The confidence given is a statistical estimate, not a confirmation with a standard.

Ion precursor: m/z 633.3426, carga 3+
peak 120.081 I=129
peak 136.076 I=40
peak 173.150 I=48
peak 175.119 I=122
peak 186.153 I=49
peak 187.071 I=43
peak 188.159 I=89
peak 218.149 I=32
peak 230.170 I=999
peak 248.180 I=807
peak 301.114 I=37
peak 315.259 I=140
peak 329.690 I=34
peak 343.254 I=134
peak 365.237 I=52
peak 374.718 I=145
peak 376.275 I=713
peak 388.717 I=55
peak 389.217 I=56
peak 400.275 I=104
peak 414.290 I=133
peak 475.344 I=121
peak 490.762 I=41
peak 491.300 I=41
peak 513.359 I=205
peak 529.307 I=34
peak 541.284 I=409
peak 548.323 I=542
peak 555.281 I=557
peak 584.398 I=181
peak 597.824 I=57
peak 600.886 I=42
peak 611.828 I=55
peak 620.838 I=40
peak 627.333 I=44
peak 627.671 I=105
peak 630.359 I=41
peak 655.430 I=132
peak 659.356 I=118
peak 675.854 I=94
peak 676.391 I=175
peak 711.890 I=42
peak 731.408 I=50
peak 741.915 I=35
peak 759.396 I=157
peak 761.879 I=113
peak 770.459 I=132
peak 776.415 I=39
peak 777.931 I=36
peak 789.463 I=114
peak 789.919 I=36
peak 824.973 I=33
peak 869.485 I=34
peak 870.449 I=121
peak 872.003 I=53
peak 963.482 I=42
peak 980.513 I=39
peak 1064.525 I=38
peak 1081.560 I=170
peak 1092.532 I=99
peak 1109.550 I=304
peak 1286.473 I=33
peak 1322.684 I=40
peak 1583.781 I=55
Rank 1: (tmt)-FRNEFGEIQGDK(tmt) (confidence 0.99)
Mods: a TMT 6/10/11-plex tag on the N-terminus and a TMT 6/10/11-plex tag on K12; Molecular formula: C79[13C]8H134N20[15N]2O25; Monoisotopic mass: 1897.0100 Da; Explained intensity: 56%; Cleavages seen: 7 of 11; Taxon: Homo sapiens; Specificity: one end was not made by the enzyme; Residues whose order the peaks leave open: F1-E4, F5-G6
Fragment annotation:
* 120.081 = immonium F
* 187.071 = internal-GE
* 230.170 = cleaved tag
* 301.114 = internal-QGD
* 329.690 = y4-H2O 2+
* 376.275 = y1
* 388.717 = b4 2+
* 490.762 = b6 2+
* 491.300 = y2
* 548.323 = y3
* 555.281 = b7 2+
* 611.828 = b8 2+
* 627.333 = prec-H2O 3+
* 627.671 = prec-NH3 3+
* 630.359 = b3-NH3
* 659.356 = y4-NH3
* 675.854 = b9 2+
* 676.391 = y4
* 759.396 = b4-NH3
* 761.879 = b11 2+
* 776.415 = b4
* 789.463 = y5
* 963.482 = b6-NH3
* 980.513 = b6
* 1081.560 = a7
* 1092.532 = b7-NH3
* 1109.550 = b7

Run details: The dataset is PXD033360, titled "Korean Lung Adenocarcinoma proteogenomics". Organism: Homo sapiens. Sample conditions: material: lung tissue; clinical group: never-smoker lung adenocarcinoma without EGFR or ALK alteration; extract: tryptic peptides, high-pH reversed-phase fraction, global proteome; fraction: 15. Protease used: trypsin. Data were collected with HCD fragmentation on Q Exactive.